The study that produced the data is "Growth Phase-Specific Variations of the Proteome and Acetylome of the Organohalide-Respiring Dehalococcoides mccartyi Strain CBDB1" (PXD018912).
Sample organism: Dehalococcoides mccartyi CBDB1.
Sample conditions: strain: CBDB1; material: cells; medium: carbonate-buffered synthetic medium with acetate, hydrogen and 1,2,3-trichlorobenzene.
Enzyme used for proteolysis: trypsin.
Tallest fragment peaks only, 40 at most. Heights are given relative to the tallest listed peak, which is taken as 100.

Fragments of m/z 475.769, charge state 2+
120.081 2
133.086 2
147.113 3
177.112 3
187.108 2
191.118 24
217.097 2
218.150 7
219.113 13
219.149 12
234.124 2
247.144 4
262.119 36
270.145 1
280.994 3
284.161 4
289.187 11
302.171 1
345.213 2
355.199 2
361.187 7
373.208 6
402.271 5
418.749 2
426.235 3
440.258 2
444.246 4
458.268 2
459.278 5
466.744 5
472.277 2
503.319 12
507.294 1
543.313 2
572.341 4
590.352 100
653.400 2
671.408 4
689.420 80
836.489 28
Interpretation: (carb)-AFVSTLAAK
Reliability: 0.75
Neutral mass: 949.523 Da
Assigned peaks:
120.081 2 imm(F)
133.086 2 ?
147.113 3 y1
177.112 3 ?
187.108 2 VS internal
191.118 24 ?
217.097 2 ?
218.150 7 y2
219.113 13 ?
219.149 12 FV-CO internal
234.124 2 a2
247.144 4 FV internal
262.119 36 b2
270.145 1 ?
280.994 3 ?
284.161 4 STL-H2O internal
289.187 11 y3
302.171 1 STL internal
345.213 2 y7 2+
355.199 2 ?
361.187 7 b3
373.208 6 STLA internal
402.271 5 y4
418.749 2 y8 2+
426.235 3 ?
440.258 2 ?
444.246 4 ?
458.268 2 ?
459.278 5 ?
466.744 5 ?
472.277 2 ?
503.319 12 y5
507.294 1 ?
543.313 2 ?
572.341 4 y6-H2O
590.352 100 y6
653.400 2 ?
671.408 4 y7-H2O
689.420 80 y7
836.489 28 y8